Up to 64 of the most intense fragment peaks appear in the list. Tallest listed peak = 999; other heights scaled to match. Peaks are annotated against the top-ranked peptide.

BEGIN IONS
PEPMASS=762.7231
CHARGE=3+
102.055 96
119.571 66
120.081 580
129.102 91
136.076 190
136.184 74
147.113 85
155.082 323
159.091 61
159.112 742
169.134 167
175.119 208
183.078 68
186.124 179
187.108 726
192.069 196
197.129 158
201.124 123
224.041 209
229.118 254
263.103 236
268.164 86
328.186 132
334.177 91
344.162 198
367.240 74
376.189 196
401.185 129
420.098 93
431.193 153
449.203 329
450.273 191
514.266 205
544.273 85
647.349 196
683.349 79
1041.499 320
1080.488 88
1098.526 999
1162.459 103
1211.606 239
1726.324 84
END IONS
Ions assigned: 175.119 y(1) +R | 683.349 y(7) | 1041.499 y(11) | 1098.526 y(12) +G | 1211.606 y(13) +I | 187.108 b(2) +SV | 334.177 b(3) +F | 449.203 b(4) +D | 431.193 b(4)-H2O | 544.273 b(5)-H2O | 159.112 a(2) | 155.082 internal-GP | 169.134 internal-PV-CO | 197.129 internal-PV | 201.124 internal-DI-CO | 229.118 internal-DI | 263.103 internal-FD | 268.164 internal-IGP | 344.162 internal-PVM(ox) | 376.189 internal-FDI | 401.185 internal-GPVM(ox) | 514.266 internal-PVM(ox)IG | 120.081 immonium F
Candidates, best first: {"SVFDIIGPVM(ox)IGPSSSHTAGAAR": 0.90}
PTMs: oxidation on M10 | Elemental formula: C99H160N28O32S | Precursor error: +0.0 ppm | Share of listed intensity explained: 74% | Bonds covered: 8 of 22 | Protein: Probable L-serine dehydratase, beta chain (sdaAB, O34635) | Protein positions: 5-27 | Protein's organism: Bacillus subtilis | Observed mass: 2285.147 Da

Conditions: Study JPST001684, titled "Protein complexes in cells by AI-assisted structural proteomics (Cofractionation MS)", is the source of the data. The sample is from Bacillus subtilis subsp. subtilis str. 168. Experimental condition: strain: 168. The digestion used trypsin. Note that the instrument was Q Exactive.